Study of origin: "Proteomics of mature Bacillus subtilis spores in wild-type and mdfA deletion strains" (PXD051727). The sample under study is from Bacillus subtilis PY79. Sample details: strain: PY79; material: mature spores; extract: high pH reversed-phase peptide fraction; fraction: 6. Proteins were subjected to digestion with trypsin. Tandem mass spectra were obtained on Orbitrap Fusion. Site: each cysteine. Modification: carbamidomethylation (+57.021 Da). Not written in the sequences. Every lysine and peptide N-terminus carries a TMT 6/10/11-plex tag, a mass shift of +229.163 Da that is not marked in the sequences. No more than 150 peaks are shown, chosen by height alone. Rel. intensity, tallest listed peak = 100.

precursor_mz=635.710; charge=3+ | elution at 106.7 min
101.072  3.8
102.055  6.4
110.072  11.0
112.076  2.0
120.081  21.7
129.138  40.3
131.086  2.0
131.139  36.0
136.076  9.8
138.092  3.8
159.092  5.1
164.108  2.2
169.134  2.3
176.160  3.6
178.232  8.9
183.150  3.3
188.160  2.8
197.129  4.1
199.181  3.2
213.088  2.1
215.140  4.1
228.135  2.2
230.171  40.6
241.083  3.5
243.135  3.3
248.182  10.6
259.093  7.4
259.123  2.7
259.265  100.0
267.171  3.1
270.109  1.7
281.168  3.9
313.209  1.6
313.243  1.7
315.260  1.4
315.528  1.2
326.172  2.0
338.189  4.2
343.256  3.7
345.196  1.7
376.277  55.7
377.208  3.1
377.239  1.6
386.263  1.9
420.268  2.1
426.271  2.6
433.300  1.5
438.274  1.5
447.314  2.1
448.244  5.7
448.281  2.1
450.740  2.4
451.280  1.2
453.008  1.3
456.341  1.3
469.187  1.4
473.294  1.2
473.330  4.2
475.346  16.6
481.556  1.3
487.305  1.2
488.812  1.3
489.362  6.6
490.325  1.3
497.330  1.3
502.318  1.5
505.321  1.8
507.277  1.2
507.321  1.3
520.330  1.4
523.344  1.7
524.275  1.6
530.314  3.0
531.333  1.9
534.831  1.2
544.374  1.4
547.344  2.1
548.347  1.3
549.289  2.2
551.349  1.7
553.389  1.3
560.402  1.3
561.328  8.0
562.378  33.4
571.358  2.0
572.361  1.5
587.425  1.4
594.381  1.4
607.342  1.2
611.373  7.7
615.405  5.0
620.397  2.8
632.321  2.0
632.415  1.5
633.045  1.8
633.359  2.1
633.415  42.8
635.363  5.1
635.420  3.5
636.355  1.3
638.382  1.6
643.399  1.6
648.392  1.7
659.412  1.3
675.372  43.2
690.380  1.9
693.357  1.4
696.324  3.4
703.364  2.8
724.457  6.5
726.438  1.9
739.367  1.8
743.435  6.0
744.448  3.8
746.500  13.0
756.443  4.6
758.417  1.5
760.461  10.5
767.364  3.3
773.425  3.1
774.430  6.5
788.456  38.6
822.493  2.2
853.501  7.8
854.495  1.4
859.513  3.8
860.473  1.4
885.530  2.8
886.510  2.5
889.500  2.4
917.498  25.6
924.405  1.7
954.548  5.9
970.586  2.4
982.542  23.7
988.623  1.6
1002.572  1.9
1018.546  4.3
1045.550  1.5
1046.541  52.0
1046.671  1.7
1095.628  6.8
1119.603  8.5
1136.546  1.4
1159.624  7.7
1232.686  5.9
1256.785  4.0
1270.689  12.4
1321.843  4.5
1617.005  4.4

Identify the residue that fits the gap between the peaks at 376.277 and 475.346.
Taking the difference yields 99.069, in agreement with valine (V), residue mass 99.068.

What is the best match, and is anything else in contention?
M[+15.9949]ALNIEEIIASVK (0.99)

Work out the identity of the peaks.
ion	m/z
imm(E)	102.055
reporter	129.138
reporter	131.139
IE-CO internal	215.140
LN internal	228.135
tag ion	230.171
EE-H2O internal	241.083
IE internal	243.135
EE internal	259.093
y1	376.277
b1	377.208
b2	448.244
y2	475.346
b3-CH4SO	497.330
b3	561.328
y3	562.378
b4-CH4SO	611.373
y4-H2O	615.405
y4	633.415
b4	675.372
b5-CH4SO	724.457
y5	746.500
y12-NH3²⁺	756.443
a5	760.461
b5	788.456
b6-CH4SO	853.501
a6	889.500
b6	917.498
b7-CH4SO	982.542
y7	988.623
a7	1018.546
b7	1046.541
b8-CH4SO	1095.628
b8	1159.624

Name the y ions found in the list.
y1, y2, y3, y4, y5 and y7.

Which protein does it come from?
Large ribosomal subunit protein bL12 (rplL, P02394), residues 1 to 13.

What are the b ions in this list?
b1, b2, b3, b4, b5, b6, b7 and b8.